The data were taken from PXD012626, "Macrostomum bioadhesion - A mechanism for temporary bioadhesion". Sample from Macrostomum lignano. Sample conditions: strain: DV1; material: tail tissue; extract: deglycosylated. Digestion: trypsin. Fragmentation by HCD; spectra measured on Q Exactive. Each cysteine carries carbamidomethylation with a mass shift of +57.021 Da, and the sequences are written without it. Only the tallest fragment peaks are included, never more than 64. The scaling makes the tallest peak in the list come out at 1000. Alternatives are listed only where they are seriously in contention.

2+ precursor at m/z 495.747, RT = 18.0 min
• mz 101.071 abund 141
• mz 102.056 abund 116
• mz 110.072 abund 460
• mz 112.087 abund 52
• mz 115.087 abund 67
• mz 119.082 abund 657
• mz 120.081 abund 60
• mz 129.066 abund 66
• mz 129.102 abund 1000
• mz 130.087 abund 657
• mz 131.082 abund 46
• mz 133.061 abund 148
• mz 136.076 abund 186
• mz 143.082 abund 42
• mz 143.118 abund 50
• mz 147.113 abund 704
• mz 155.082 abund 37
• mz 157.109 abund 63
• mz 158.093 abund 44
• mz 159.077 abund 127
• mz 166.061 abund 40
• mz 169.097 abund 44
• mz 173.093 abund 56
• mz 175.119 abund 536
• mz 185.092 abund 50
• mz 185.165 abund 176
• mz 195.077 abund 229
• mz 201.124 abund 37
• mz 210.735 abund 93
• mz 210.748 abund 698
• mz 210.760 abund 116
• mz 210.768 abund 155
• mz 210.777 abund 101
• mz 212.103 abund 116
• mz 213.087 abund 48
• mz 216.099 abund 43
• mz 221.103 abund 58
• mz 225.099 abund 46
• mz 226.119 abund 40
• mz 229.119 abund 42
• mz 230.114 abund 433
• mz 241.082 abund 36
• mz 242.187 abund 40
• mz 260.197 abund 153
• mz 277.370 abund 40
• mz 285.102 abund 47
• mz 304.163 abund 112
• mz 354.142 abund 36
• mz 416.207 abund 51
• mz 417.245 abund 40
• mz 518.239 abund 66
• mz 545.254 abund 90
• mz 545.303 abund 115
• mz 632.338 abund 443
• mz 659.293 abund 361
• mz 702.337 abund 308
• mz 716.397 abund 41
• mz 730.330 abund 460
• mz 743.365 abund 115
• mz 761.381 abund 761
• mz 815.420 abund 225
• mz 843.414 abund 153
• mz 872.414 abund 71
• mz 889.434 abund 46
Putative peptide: TQESQLER
P(correct): 0.99
Other candidates: -
PTMs: none
Chemical formula: C39H67N13O17
Matched intensity: 28%
Bonds covered: 7 of 7
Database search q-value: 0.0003
Neutral mass: 989.479 Da
Fragment annotation: immonium Q at 101.071, immonium E at 102.056, immonium R-NH3 at 112.087, y1-H2O at 157.109, y1-NH3 at 158.093, y1 at 175.119, b2-H2O at 212.103, b2-NH3 at 213.087, b2 at 230.114, y2 at 304.163, y3 at 417.245, y4 at 545.303, y5 at 632.338, y6-H2O at 743.365, y6 at 761.381, y7-NH3 at 872.414, y7 at 889.434